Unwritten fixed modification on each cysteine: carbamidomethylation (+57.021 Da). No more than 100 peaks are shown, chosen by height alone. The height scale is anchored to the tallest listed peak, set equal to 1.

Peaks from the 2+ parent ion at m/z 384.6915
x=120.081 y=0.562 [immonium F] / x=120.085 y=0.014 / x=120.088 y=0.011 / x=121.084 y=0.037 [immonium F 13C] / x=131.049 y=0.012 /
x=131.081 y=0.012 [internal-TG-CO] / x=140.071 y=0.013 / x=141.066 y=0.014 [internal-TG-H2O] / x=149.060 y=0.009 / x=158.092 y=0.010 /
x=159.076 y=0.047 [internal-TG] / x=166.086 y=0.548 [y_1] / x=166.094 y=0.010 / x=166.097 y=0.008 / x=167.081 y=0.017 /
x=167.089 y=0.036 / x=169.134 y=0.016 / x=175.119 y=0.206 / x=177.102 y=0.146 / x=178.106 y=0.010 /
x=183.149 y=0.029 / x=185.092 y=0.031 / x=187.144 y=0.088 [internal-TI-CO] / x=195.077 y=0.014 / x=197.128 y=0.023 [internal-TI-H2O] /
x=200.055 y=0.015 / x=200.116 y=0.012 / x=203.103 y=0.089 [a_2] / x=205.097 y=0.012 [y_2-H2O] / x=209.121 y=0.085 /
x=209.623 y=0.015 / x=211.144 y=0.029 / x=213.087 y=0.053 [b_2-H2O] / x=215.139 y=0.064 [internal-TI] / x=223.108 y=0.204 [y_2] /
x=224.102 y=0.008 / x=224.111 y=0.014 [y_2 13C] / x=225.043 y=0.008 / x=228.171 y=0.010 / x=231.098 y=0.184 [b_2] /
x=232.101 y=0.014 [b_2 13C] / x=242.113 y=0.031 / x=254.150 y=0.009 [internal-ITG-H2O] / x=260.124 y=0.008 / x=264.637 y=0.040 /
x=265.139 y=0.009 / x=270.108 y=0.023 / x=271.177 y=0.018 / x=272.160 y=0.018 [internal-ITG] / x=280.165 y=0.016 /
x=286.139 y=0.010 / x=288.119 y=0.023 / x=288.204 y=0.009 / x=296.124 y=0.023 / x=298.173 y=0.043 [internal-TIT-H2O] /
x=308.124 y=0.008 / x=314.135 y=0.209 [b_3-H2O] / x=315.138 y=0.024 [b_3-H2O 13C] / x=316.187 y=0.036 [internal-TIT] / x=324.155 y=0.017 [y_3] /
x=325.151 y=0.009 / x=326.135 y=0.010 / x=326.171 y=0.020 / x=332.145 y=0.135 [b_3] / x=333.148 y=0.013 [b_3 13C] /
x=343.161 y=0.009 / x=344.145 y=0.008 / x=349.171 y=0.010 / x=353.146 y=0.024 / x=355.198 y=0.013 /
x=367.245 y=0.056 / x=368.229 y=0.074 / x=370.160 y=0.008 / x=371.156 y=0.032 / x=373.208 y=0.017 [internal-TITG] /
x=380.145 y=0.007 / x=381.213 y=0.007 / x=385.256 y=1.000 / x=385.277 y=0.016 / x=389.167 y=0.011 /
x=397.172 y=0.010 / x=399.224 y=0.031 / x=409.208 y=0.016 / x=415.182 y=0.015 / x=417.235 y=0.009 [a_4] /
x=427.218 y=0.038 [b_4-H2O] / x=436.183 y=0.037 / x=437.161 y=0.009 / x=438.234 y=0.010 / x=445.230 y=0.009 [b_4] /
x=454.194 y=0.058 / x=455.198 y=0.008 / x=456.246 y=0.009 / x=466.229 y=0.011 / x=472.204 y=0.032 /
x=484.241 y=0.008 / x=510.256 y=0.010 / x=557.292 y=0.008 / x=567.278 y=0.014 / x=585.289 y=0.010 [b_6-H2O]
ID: TETITGF, probability 95%
Elemental formula: C34H53N7O13 | Theoretical neutral mass: 767.3701 Da | Error: -2.2 ppm | Share of listed intensity explained: 50% | Backbone bonds with an ion: 5 of 6 | Observed mass: 767.368 Da | Peptide ends: one end was not made by the enzyme

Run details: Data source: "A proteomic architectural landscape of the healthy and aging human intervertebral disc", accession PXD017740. The sample was sourced from Homo sapiens. Experimental condition: material: intervertebral disc; extract: 4M guanidine hydrochloride extract, tryptic peptides; fraction: high pH reversed-phase fraction 2. Digestion: trypsin. The instrument in this experiment was Orbitrap Fusion Lumos; ions were fragmented by HCD.